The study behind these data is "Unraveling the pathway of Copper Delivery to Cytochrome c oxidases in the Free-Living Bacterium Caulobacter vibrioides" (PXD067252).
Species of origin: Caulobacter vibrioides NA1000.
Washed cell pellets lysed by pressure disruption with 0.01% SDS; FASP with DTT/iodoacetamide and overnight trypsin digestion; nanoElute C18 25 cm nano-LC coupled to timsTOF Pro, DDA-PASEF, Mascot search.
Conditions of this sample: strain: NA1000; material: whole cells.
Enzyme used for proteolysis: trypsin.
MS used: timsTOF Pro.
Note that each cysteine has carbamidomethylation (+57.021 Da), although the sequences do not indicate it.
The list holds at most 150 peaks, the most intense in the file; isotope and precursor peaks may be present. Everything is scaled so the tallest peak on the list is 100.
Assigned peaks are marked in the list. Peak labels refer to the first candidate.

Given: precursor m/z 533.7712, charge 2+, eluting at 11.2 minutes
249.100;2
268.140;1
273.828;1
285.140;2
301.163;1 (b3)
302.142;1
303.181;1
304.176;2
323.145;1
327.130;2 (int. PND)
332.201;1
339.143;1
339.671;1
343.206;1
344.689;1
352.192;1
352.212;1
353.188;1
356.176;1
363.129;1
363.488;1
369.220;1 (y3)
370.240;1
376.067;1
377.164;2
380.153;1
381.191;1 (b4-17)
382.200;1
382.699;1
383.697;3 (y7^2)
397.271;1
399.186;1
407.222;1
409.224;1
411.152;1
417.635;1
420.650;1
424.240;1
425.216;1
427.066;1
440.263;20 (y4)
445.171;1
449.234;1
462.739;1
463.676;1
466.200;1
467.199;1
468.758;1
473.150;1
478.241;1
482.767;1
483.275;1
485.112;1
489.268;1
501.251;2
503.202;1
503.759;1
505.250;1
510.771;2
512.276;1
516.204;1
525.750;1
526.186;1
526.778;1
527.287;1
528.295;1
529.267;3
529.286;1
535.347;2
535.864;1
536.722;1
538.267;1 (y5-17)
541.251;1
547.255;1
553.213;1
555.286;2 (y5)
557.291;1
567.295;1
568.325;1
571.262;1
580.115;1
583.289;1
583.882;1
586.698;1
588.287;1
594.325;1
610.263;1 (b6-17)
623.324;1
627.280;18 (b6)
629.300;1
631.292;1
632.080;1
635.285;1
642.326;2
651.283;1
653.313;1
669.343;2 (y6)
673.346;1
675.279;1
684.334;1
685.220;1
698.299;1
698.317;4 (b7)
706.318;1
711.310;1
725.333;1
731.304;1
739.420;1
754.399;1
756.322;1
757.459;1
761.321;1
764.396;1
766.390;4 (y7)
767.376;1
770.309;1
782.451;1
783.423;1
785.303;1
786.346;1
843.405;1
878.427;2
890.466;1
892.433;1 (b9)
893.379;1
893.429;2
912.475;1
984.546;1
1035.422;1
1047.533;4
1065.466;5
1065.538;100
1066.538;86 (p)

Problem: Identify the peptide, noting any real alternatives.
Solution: GSRPNDAPPR
Confidence in the match: 0.99

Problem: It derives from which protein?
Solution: Pilus assembly ATPase CpaE (cpaE, A0A0H3CAK9), residues 419 to 428.

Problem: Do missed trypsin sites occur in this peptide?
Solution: No.

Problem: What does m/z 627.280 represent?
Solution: The peak at m/z 627.280 belongs to b6, i.e. the first 6 residues (GSRPND), charge 1+.

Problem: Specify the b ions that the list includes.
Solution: b3, b6, b7 and b9.